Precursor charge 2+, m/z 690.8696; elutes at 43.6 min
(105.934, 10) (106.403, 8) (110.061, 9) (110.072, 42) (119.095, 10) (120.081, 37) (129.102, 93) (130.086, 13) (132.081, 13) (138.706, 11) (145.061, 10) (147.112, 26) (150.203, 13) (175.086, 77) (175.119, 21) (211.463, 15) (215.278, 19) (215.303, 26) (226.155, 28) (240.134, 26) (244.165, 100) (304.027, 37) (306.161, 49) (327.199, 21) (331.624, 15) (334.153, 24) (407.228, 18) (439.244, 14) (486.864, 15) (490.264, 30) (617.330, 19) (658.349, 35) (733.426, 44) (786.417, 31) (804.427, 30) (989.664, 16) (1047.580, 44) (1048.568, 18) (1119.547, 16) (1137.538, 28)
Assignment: FWGEKPTKYPK - 99%
PTMs: none
Formula: C68H97N15O16
Explained intensity: 49%
Cleavages seen: 6 of 10
Observed mass: 1379.725 Da
Peak assignments: 147.112 y1 | 244.165 y2 | 407.228 y3 | 733.426 y6 | 1047.580 y9 | 617.330 y10^2 | 334.153 b2 | 129.102 y1-H2O | 130.086 y1-NH3 | 226.155 y2-H2O | 306.161 a2 | 327.199 int(KPT) | 490.264 int(PTKY) | 120.081 Imm-F

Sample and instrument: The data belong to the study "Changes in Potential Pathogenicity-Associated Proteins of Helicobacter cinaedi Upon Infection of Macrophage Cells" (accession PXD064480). The sample originates from Helicobacter cinaedi CCUG 18818 = ATCC BAA-847. Recorded for this sample: strain: ATCC BAA-847. Proteolysis: trypsin. The spectra were recorded on Q Exactive HF.